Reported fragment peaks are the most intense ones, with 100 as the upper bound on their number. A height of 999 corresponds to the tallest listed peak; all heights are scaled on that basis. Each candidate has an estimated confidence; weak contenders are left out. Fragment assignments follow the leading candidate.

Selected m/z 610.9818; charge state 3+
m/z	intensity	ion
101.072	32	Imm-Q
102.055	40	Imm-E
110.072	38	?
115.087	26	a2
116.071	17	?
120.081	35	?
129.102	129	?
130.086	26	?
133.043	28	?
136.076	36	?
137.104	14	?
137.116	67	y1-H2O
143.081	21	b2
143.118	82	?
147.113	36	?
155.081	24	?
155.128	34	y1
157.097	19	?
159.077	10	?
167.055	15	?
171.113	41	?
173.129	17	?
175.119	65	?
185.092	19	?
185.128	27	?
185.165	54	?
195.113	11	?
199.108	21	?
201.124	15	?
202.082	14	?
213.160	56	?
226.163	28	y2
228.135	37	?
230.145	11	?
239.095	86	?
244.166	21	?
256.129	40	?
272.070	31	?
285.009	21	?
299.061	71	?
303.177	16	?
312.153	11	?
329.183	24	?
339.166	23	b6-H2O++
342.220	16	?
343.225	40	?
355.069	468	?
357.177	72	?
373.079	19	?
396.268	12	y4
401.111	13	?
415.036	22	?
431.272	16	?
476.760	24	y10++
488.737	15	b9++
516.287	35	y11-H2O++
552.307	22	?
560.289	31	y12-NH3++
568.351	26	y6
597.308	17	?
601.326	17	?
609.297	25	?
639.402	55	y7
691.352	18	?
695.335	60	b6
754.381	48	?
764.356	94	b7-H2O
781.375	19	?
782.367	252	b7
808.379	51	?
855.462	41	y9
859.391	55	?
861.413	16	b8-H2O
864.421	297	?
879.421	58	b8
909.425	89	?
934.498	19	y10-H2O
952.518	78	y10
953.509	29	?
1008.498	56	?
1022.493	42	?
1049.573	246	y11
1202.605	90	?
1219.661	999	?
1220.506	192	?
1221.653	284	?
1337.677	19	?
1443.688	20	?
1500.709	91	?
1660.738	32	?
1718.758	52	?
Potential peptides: {"AAQR[Label:13C(6)15N(4)]EESPPSEATAAVAK[Label:13C(6)15N(2)]": "99%"}
Formula: C63[13C]12H125N17[15N]6O29 | Mass error: -0.1 ppm | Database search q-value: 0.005 | From protein: DNA topoisomerase 2 (TOP2A, A0A8V0ZR37) | Protein's organism: Gallus gallus | Measured neutral mass: 1829.924 Da

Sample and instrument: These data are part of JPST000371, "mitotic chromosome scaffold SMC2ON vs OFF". Sample species: Gallus gallus. The sample: material: mitotic chromosome scaffold; silac mix: SMC2 on versus SMC2 off. The digestion used trypsin. Instrument: LTQ Orbitrap Velos.